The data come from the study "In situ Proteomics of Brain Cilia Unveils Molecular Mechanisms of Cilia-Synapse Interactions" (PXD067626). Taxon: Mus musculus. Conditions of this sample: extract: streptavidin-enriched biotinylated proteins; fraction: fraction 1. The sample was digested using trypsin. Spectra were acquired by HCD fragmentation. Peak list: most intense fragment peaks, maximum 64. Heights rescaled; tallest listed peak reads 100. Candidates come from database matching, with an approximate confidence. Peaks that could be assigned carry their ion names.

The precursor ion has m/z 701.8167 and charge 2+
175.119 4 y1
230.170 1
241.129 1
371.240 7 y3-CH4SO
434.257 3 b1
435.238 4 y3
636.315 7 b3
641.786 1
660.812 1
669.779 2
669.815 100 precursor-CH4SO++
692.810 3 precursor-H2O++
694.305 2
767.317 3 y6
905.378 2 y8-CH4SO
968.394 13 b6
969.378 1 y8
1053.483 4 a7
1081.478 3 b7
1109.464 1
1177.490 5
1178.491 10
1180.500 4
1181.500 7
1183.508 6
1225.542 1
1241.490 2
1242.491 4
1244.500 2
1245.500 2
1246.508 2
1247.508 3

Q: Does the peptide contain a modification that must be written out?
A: Yes, specifically a TMTpro tag on the N-terminus, carbamidomethylation on C4 and oxidation on M8.

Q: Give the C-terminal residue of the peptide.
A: Residue: arginine (R).

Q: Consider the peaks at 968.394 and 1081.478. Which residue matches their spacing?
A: Gap of 113.084 observed, consistent with residue mass 113.084 for leucine or isoleucine (L/I).

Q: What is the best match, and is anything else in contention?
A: {"(tmtpro)-ESDC(cam)GDIM(ox)R": 0.99}

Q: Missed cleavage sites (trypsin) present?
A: The peptide contains none.

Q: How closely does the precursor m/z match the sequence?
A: Calc. m/z 701.8167, error 0.0 ppm.